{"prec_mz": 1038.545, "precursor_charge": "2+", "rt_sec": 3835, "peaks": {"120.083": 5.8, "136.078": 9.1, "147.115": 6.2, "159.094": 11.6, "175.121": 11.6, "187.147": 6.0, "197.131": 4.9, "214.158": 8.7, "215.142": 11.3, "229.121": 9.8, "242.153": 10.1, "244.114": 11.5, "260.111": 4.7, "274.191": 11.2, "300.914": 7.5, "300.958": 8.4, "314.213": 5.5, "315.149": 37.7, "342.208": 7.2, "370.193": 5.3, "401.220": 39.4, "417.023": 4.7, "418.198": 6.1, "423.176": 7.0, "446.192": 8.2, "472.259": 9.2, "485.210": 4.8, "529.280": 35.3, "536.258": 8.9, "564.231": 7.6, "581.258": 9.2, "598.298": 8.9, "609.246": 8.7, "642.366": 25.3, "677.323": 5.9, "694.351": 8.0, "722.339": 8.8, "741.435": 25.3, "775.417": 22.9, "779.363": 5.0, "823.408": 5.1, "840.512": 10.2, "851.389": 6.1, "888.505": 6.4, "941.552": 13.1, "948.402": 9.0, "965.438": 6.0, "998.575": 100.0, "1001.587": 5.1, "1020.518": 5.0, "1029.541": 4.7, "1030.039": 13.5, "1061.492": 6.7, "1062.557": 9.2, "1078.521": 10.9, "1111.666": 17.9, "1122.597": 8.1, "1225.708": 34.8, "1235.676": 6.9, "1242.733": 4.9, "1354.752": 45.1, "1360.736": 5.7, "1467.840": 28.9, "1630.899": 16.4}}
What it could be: {"WGAMYLENIGTVVLGAPER": "firm"}
Formula: C94H146N24O27S; Matched intensity: 71%; Protein: Cation-translocating P-type ATPase (RAK27_03330, A0AAW9JVL0); Location: 370-388; Taxon: Carnobacterium maltaromaticum; Observed mass: 2075.075 Da; Stretches of unproven order: W1-G2, P17-E18
Peak assignments:
y_1 +R	175.121
y_3 +PE	401.220
y_4 +A	472.259
y_5 +G	529.280
y_6 +L	642.366
y_7 +V	741.435
y_8 +V	840.512
y_9 +T	941.552
y_10 +G	998.575
y_11 +I	1111.666
y_12 +N	1225.708
y_13 +E	1354.752
y_14 +L	1467.840
y_15 +Y	1630.899
b_2 +WG	244.114
b_3 +A	315.149
b_4 +M	446.192
b_6 +YL	722.339
b_7 +E	851.389
b_8 +N	965.438
b_9 +I	1078.521
b_8-NH3	948.402
b_9-NH3	1061.492
a_4	418.198
a_6	694.351
parent-H2O 2+	1029.541
parent-NH3 2+	1030.039
int(LGA)	242.153
int(GAM)	260.111
int(GAMY)	423.176
imm Y	136.078
imm W	159.094

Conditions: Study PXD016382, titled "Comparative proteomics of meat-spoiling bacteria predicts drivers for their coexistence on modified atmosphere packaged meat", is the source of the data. Experimental condition: material: bacterial cells; medium: meat simulation medium; time: exponential growth phase. The proteins underwent trypsin digestion. These are HCD spectra acquired on Q Exactive HF-X.